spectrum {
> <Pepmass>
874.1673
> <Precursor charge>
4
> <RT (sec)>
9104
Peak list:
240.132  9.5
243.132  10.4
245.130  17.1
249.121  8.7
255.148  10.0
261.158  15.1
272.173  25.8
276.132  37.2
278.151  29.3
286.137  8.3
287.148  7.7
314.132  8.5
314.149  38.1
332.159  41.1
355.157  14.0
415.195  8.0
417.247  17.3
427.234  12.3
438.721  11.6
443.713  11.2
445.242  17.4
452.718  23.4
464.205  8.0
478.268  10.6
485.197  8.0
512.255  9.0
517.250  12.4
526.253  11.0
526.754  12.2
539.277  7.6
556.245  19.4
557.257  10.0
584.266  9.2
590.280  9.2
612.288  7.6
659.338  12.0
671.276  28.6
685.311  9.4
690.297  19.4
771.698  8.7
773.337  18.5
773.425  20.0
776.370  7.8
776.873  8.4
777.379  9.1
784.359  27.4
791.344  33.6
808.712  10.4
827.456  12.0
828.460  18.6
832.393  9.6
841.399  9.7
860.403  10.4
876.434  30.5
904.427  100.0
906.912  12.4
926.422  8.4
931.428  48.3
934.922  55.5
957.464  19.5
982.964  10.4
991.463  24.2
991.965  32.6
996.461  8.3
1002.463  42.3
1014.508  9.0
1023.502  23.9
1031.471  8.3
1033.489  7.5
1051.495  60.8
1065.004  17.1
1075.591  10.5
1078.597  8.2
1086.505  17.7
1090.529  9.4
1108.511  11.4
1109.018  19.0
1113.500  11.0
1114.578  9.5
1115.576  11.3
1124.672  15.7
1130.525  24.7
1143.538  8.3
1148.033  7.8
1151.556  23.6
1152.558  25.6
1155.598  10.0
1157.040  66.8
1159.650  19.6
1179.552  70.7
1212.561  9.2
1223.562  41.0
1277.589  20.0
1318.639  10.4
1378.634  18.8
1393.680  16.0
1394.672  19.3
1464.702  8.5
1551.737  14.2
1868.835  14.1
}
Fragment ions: 278.15: y2 | 287.15: b2-NH3 | 314.15: internal SIM-H2O | 332.16: internal SIM | 464.21: b3 | 478.27: y4 | 612.29: y10 2+ | 690.30: b5 | 773.34: b6-H2O | 776.37: y14 2+ | 776.87: y14 2+ iso1 | 777.38: y14 2+ iso2 | 791.34: b6 | 934.92: y17 2+ | 957.46: y8 | 991.46: y18 2+ | 991.97: y18 2+ iso1 | 1065.00: y19 2+ | 1086.51: y9 | 1108.51: y20 2+ | 1109.02: y20 2+ iso1 | 1223.56: y10 | 1318.64: y11-H2O | 1464.70: y13 | 1551.74: y14 | 1868.84: y17
Call: FRC[+57.0215]PETVFQP[+15.9949]SFIGMESAGIHETTYNSIMK
How sure: 85%
Other possibilities: something unlisted [15%]
Modified residues: carbamidomethylation on C3 and oxidation on P10
Theoretical neutral mass: 3492.6152 Da
Backbone bonds with an ion: 14 of 29
Protein: Actin, alpha, cardiac muscle 2 (actc1, A0A671V0F4)
Position in protein: 257-286
Measured neutral mass: 3492.640 Da
Residues whose order the peaks leave open: F1-C3, P4-E5, V7-P10, G14-E16, A18-I20, T23-N26, S27-I28, M29-K30

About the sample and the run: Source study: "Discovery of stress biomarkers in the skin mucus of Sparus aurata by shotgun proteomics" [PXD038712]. Sample organism: Sparus aurata. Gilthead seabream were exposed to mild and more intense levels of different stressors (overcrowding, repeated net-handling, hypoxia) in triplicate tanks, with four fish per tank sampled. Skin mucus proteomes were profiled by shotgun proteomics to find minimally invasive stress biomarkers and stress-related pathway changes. Experimental condition: material: skin mucus; treatment: hypoxia. Enzyme: trypsin. The mass spectrometer was Q Exactive.